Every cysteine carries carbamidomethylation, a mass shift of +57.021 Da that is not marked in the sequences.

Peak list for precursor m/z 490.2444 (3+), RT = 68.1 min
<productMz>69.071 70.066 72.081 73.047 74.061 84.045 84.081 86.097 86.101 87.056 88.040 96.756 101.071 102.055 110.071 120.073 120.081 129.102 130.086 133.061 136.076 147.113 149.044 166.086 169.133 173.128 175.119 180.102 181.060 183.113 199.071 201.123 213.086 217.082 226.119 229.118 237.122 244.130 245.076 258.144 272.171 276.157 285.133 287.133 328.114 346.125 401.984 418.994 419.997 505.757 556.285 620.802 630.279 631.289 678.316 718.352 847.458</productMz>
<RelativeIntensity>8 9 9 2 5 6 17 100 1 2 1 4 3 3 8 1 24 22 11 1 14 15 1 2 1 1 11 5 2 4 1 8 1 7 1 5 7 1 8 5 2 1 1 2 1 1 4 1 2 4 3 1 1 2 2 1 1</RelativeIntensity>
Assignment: IDETYTDKNIEK (confidence 0.99)
Modified residues: none
Elemental formula: C63H101N15O25
Theoretical neutral mass: 1467.7093 Da
Precursor mass error: +1.4 ppm
Bonds covered: 7 of 11
From protein: Hydroxymethylglutaryl-CoA synthase (TRIADDRAFT_27878, B3S1Q3)
Protein positions: 296-307
Fragment assignments:
- y1(2+), 74.061
- immonium E-H2O, 84.045
- immonium K-NH3, 84.081
- immonium L/I, 86.097
- immonium N, 87.056
- immonium D, 88.040
- immonium E, 102.055
- y1-H2O, 129.102
- y1-NH3, 130.086
- immonium Y, 136.076
- y1, 147.113
- TD-H2O internal, 199.071
- a2, 201.123
- TD internal, 217.082
- b2, 229.118
- DK internal, 244.130
- DE internal, 245.076
- y2-H2O, 258.144
- y2, 276.157
- DET-H2O internal, 328.114
- DET internal, 346.125
- y8(2+), 505.757
- y9(2+), 556.285
- y10(2+), 620.802
- y11(2+), 678.316
- y7, 847.458

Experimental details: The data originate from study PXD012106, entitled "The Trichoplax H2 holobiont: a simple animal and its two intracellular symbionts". Organism of origin: Trichoplax sp. H2. Cleavage enzyme: trypsin. The spectra come from Q Exactive, and fragmentation was by HCD.